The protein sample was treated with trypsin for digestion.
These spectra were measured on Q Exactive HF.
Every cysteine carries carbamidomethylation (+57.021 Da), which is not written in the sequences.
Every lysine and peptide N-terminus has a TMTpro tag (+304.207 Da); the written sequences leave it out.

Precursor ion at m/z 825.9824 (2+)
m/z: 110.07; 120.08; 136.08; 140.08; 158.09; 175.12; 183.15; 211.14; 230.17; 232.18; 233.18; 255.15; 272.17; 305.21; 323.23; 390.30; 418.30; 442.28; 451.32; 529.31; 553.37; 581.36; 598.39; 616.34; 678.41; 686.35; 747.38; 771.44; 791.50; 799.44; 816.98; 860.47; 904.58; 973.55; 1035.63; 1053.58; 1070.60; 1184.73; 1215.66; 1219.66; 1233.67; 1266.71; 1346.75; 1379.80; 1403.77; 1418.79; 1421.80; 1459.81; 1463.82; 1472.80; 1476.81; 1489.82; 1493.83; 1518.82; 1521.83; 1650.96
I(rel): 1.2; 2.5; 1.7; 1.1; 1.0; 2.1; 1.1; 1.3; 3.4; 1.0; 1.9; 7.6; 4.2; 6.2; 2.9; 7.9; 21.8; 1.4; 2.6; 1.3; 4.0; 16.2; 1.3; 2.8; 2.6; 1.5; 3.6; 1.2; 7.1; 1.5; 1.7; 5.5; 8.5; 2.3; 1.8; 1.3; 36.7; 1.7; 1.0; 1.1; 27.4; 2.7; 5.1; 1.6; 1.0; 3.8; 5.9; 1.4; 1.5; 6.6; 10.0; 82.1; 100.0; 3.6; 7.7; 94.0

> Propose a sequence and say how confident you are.
LYPILMSSGLPR (prob. 0.99)

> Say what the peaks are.
1650.96 [prec], 1070.60 [y(10)], 1233.67 [y(11)], 418.30 [b(1)], 581.36 [b(2)], 904.58 [b(5)], 390.30 [a(1)], 255.15 [y(2)-NH3], 791.50 [b(4)], 305.21 [cleaved tag], 860.47 [y(8)], 272.17 [y(2)], 553.37 [a(2)], 747.38 [y(7)], 616.34 [y(6)], 1266.71 [b(9)], 678.41 [b(3)], 973.55 [y(9)], 175.12 [y(1)], 1035.63 [b(6)], 816.98 [prec-H2O++], 136.08 [imm. Y], 1379.80 [b(10)], 442.28 [y(4)], 529.31 [y(5)], 1053.58 [y(10)-NH3], 158.09 [y(1)-NH3], 1215.66 [y(11)-H2O]